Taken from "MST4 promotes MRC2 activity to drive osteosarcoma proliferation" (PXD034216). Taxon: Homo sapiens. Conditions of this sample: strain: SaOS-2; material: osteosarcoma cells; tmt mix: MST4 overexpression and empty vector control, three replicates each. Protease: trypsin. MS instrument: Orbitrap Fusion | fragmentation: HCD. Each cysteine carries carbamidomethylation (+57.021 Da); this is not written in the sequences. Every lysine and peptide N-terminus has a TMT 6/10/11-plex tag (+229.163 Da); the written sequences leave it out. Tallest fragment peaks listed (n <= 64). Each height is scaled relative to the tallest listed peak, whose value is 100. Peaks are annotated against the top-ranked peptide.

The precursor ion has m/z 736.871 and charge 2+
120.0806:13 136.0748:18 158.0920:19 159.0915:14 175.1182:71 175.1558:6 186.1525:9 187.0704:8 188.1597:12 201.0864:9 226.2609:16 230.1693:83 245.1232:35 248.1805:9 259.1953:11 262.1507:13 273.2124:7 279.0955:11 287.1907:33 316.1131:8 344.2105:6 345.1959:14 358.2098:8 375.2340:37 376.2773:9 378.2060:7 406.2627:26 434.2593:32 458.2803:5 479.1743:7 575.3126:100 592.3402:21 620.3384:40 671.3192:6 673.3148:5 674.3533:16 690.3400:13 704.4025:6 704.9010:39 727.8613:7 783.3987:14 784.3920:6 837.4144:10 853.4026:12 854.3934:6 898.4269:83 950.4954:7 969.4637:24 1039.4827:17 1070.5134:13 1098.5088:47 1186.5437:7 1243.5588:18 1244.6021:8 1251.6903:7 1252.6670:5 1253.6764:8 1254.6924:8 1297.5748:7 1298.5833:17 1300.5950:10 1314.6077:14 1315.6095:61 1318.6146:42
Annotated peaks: 175.1182 is y1 +R | 262.1507 is y2 +S | 375.2340 is y3 +I | 575.3126 is y5 +AE | 690.3400 is y6 +D | 853.4026 is y7 +Y | 1039.4827 is y8 +W | 1186.5437 is y9 +F | 287.1907 is b1 +G | 434.2593 is b2 +F | 620.3384 is b3 +W | 783.3987 is b4 +Y | 898.4269 is b5 +D | 969.4637 is b6 +A | 1098.5088 is b7 +E | 158.0920 is y1-NH3 | 245.1232 is y2-NH3 | 358.2098 is y3-NH3 | 673.3148 is y6-NH3 | 259.1953 is a1 | 406.2627 is a2 | 592.3402 is a3 | 1070.5134 is a7 | 727.8613 is precursor-H2O++ | 187.0704 is internal DA | 201.0864 is internal AE | 279.0955 is internal YD | 316.1131 is internal DAE | 479.1743 is internal YDAE | 120.0806 is immonium F | 136.0748 is immonium Y | 159.0915 is immonium W | 230.1693 is intact tag
Suggested sequence: GFWYDAEISR
P(correct): 99%
Mods: only the fixed ones
Chemical formula: C66[13C]4H98N15[15N]O19
Share of listed intensity explained: 68%
Measured neutral mass: 1471.727 Da
Order not fixed by the main ion series: none